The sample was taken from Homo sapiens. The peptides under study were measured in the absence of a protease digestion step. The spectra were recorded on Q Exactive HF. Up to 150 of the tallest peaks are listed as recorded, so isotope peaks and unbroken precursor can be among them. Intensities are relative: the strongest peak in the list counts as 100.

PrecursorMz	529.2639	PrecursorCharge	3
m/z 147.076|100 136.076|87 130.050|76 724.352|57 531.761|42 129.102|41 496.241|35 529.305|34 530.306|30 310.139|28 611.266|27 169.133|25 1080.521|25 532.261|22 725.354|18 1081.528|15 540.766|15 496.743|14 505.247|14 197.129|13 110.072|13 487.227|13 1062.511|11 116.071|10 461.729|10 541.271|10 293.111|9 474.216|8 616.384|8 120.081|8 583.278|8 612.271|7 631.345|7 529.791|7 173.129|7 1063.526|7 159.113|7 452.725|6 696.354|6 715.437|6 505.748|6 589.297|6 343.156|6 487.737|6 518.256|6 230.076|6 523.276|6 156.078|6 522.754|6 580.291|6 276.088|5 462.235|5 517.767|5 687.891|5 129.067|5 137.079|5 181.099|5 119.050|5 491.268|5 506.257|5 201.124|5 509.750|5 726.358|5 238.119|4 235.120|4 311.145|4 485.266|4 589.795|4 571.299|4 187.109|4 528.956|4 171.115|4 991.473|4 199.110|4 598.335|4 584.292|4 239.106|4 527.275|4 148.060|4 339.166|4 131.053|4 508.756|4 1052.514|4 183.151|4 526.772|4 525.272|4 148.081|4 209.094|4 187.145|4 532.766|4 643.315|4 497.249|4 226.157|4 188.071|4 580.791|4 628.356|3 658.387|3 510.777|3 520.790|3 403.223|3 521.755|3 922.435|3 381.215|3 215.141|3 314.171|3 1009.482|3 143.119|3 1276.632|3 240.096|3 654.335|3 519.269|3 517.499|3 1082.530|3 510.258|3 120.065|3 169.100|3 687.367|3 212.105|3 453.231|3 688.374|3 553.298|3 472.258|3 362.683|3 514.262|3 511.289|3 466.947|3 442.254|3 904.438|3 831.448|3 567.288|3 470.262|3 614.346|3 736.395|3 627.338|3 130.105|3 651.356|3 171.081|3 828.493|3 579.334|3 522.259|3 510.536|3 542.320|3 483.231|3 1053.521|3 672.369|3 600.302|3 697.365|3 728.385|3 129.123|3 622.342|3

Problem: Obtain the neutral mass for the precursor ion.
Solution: The m/z less the proton mass (1.00728), all multiplied by 3, is 1584.770 Da.

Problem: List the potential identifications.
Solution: [Gln->pyro-Glu]-QQPHHIPTSAPVYQ (very strong, 99%)

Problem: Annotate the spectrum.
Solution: 147.08 is y1+, 310.14 is y2+, 506.26 is y4+, 240.10 is b2+, 474.22 is b4+, 611.27 is b5+, 724.35 is b6+, 362.68 is b6++, 922.44 is b8+, 461.73 is b8++, 1009.48 is b9+, 505.25 is b9++, 1080.52 is b10+, 540.77 is b10++, 589.30 is b11++, 1276.63 is b12+, 129.07 is y1-H2O+, 130.05 is y1-NH3+, 293.11 is y2-NH3+, 904.44 is b8-H2O+, 452.73 is b8-H2O++, 991.47 is b9-H2O+, 496.24 is b9-H2O++, 1062.51 is b10-H2O+, 531.76 is b10-H2O++, 580.29 is b11-H2O++, 212.11 is a2+, 696.35 is a6+, 169.13 is PV-CO internal, 197.13 is PV internal, 235.12 is PH internal, 553.30 is PTSAPV internal, 110.07 is immonium H, 136.08 is immonium Y, 131.05 is y1-NH3+ isotope, 137.08 is immonium Y isotope, 148.08 is y1+ isotope, 311.15 is y2+ isotope, 453.23 is b8-H2O++ isotope, 462.24 is b8++ isotope, 496.74 is b9-H2O++ isotope, 497.25 is b9-H2O++ 2nd isotope, 505.75 is b9++ isotope, 532.26 is b10-H2O++ isotope, 532.77 is b10-H2O++ 2nd isotope, 541.27 is b10++ isotope, 580.79 is b11-H2O++ isotope, 589.80 is b11++ isotope, 612.27 is b5+ isotope, 725.35 is b6+ isotope, 726.36 is b6+ 2nd isotope, 1081.53 is b10+ isotope, 1082.53 is b10+ 2nd isotope

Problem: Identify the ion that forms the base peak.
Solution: Ion y1+ is the peak at m/z 147.076: the last residue (Q), charge 1+.